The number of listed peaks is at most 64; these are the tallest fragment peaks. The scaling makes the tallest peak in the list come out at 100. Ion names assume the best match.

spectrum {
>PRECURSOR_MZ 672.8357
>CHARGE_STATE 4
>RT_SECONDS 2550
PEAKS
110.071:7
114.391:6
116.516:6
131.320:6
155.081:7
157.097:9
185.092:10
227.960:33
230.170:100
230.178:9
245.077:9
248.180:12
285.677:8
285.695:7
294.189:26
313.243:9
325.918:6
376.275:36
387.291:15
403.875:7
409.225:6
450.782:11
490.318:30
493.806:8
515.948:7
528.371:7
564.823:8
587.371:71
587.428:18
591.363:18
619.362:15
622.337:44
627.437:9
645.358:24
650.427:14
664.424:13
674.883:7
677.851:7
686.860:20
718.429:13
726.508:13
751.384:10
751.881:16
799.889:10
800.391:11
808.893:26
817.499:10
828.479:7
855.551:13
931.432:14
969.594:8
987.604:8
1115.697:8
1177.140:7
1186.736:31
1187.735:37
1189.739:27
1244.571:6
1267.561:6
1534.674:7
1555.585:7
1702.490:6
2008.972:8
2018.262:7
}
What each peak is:
whole tag	230.170
y3-NH3++	285.677
y3++	294.189
y1	376.275
b4++	450.782
y2	490.318
b6++	564.823
y3	587.371
b1	587.428
b7++	622.337
b8-H2O++	677.851
b8++	686.860
b9++	751.384
b9++ M+1	751.881
b10-H2O++	799.889
b10-H2O++ M+1	800.391
b10++	808.893
y6	828.479
Candidates:
#1 [TMT6plex]-K[TMT6plex]PSENNDEEDEDGPSPNK[TMT6plex]	0.99
Formula: C103[13C]12H181N26[15N]3O44
Intensity explained: 47%
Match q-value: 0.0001
Order not fixed by the main ion series: P2-E4, E11-D12, G13-S15

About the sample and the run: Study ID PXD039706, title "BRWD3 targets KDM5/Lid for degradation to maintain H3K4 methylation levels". The biological source of the sample is Drosophila melanogaster. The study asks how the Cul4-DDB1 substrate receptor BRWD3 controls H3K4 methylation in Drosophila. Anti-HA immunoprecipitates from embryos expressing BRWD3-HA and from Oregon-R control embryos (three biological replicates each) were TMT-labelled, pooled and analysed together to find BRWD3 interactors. The sample: material: embryos; time: 18-24 h after egg laying; extract: anti-HA immunoprecipitation; mixed conditions: BRWD3-HA IP and Oregon-R control IP, 3 replicates each. Proteins were cut into peptides with trypsin. MS2 spectra: HCD, acquired on Orbitrap Fusion.